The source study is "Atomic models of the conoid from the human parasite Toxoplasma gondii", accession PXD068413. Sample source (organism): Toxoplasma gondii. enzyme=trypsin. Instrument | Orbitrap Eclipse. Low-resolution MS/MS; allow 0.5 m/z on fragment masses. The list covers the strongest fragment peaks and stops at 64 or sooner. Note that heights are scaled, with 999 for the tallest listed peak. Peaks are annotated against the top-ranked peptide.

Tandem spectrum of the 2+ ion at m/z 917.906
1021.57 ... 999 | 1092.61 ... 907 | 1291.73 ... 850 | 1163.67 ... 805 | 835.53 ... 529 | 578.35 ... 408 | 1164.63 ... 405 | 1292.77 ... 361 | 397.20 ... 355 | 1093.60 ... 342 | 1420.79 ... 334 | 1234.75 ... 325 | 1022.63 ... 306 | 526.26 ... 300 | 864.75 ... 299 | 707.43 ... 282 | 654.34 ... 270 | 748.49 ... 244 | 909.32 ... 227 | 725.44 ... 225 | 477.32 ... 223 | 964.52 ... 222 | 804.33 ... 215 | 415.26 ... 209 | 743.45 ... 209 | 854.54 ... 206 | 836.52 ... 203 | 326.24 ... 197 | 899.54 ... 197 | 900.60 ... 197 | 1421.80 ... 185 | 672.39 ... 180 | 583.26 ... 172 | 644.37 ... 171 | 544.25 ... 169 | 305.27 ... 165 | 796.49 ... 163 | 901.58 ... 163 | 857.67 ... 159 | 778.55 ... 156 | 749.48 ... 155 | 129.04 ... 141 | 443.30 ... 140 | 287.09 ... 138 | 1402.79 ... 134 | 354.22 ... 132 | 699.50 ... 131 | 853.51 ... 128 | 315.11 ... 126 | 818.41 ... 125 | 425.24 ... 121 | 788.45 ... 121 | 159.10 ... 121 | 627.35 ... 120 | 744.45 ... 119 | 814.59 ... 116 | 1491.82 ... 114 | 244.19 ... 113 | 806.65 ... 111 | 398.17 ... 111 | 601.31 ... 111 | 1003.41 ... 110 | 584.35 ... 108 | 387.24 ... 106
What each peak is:
305.27  y3 +ASK
477.32  y5 +GD
578.35  y6 +T
707.43  y7 +E
778.55  y8 +A
835.53  y9 +G
964.52  y10 +E
1021.57  y11 +G
1092.61  y12 +A
1163.67  y13 +A
1234.75  y14 +A
1291.73  y15 +G
1420.79  y16 +E
1491.82  y17 +A
159.10  b2 +TG
415.26  b6
544.25  b7 +E
601.31  b8 +G
672.39  b9 +A
743.45  b10 +A
814.59  b11 +A
818.41  y9-17
326.24  b5-18
526.26  b7-18
654.34  b9-18
725.44  b10-18
796.49  b11-18
853.51  b12-18
387.24  a6
644.37  a9
909.32  parent-18(2+)
744.45  b10 iso1
836.52  y9 iso1
1022.63  y11 iso1
1093.60  y12 iso1
1164.63  y13 iso1
1292.77  y15 iso1
1421.80  y16 iso1
Peptide call: TGAGGAEGAAAGEGAETGDASK 99%
Mods: none
Formula: C71H115N23O34
Calculated monoisotopic mass: 1833.7977 Da
Explained intensity: 73%
Bonds covered: 15 of 21
Source protein: Nascent polypeptide-associated complex subunit beta (TGME49_257090, S8GBN3)
Measured neutral mass: 1833.797 Da
Residues whose order the peaks leave open: T1-G2, A3-G5, G18-D19, A20-K22